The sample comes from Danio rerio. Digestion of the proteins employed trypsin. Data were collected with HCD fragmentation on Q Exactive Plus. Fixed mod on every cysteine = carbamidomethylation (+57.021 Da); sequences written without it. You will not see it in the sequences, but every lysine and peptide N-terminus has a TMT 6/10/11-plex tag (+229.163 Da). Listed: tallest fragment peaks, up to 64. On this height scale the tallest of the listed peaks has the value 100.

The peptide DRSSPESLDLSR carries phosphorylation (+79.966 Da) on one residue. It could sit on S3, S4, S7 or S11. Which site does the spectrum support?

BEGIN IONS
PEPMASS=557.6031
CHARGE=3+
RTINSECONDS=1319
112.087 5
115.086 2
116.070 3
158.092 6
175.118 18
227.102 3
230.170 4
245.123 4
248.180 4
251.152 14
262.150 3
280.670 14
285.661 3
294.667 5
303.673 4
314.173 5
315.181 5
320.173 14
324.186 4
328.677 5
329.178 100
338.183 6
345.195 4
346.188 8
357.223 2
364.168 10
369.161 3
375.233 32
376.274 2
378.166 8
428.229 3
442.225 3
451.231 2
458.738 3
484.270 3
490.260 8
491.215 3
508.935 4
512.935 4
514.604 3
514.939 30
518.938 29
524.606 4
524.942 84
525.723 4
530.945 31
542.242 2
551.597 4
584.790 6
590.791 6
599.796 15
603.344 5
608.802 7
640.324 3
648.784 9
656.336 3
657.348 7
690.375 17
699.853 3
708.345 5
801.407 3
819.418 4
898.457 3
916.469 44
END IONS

Localized to S4: DRSS(ph)PESLDLSR. Checked against b3²⁺ at 294.667 and y9²⁺ at 542.242: S4 fits, no fit for S3. S4, not S7, is consistent with b4²⁺ at 378.166, y6 at 690.375 and y8 at 916.469. S4, not S11, is consistent with y3 at 375.233, y6 at 690.375 and y8 at 916.469.

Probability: 95%
Other contenders: DRS(ph)SPESLDLSR: 5%
Peak identities, assuming the first: 175.118 y1, 262.150 y2, 375.233 y3, 490.260 y4, 603.344 y5, 690.375 y6, 819.418 y7, 916.469 y8, 458.738 y8²⁺, 542.242 y9²⁺, 345.195 b1, 251.152 b2²⁺, 294.667 b3²⁺, 378.166 b4²⁺, 491.215 b6²⁺, 648.784 b9²⁺, 158.092 y1-NH3, 245.123 y2-NH3, 357.223 y3-H2O, 801.407 y7-H2O, 898.457 y8-H2O, 484.270 b2-NH3, 285.661 b3-H2O²⁺, 657.348 b4-H3PO4, 329.178 b4-H3PO4²⁺, 369.161 b4-H2O²⁺, 442.225 b6-H3PO4²⁺, 525.723 b7-H2O²⁺, 599.796 b9-H3PO4²⁺, 656.336 b10-H3PO4²⁺, 699.853 b11-H3PO4²⁺, 524.942 p-H3PO4³⁺, 551.597 p-H2O³⁺, 227.102 internal PE, 112.087 imm. R-NH3, 230.170 cleaved tag